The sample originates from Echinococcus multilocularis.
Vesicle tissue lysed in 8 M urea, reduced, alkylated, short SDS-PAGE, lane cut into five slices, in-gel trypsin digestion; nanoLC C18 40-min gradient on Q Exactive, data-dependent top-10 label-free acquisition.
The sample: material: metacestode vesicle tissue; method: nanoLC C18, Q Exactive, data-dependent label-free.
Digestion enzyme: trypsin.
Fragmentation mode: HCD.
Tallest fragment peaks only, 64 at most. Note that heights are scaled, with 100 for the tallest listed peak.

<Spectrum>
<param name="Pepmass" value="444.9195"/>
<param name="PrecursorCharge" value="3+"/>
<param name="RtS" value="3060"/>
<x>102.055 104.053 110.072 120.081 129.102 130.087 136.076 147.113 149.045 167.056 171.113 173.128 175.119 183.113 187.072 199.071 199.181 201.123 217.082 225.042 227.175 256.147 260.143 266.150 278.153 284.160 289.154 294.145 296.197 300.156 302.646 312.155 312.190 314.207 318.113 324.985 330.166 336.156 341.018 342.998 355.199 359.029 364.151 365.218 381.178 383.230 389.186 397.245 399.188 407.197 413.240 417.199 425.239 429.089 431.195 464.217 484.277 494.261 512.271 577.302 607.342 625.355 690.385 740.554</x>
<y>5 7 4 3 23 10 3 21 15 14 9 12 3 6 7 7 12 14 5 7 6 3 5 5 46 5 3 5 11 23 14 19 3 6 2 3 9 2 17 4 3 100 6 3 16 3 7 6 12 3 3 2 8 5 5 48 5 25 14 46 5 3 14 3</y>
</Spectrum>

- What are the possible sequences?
  ESIISIILGEMK (confidence 0.99)

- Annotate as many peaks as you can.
  a1 102.06
M immonium 104.05
y1-18 129.10
y1-17 130.09
y1 147.11
b2-18 199.07
b2 217.08
y2-18 260.14
y2 278.15
y5^2+ 289.15
int. SII-18 296.20
int. LGE 300.16
b3-18 312.16
int. SII 314.21
int. GEM 318.11
b3 330.17
y3-18 389.19
y3 407.20
int. ILGE 413.24
b4-18 425.24
int. LGEM 431.20
y4 464.22
b5-18 512.27
y5 577.30
b6-18 625.36
y6 690.39

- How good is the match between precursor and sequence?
  Compared with the calculated m/z (444.9196), the error amounts to -0.3 ppm.